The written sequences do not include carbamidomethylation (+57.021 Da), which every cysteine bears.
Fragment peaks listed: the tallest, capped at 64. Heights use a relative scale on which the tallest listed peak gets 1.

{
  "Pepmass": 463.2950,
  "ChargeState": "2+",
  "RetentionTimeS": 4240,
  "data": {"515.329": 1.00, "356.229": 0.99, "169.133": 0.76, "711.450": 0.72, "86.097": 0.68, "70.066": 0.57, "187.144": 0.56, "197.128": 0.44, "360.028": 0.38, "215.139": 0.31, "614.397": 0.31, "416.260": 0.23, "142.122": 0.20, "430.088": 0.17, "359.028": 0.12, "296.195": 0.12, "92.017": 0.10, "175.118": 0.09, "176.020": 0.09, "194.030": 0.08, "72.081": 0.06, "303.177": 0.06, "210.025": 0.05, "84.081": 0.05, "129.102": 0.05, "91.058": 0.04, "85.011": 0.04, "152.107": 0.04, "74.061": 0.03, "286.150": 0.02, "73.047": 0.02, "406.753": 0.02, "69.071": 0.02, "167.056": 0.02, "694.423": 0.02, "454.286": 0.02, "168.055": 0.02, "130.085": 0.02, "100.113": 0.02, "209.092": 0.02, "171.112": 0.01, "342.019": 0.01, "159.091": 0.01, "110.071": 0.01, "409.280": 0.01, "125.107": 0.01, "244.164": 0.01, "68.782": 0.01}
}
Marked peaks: 70.07 (immonium P); 72.08 (immonium V); 74.06 (immonium T); 86.10 (immonium L/I); 175.12 (y1); 187.14 (a2); 197.13 (b2-H2O); 215.14 (b2); 286.15 (y2-NH3); 296.20 (int PVV); 303.18 (y2); 356.23 (y6 2+); 406.75 (y7 2+); 409.28 (int PVVL); 416.26 (y3); 454.29 (p-H2O 2+); 515.33 (y4); 614.40 (y5); 694.42 (y6-NH3); 711.45 (y6)
Sequence: ITPVVLQR
P(correct): 99%
Next best: none found
Monoisotopic mass: 924.5757 Da
Precursor error: -0.2 ppm
Explained intensity: 72%
Bonds covered: 7 of 7
Measured neutral mass: 924.575 Da
Order not shown by the fragments: none

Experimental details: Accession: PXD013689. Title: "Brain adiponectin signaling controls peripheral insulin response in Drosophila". Material from Drosophila melanogaster was analysed. Proteolytic enzyme: trypsin. Instrument | Q Exactive.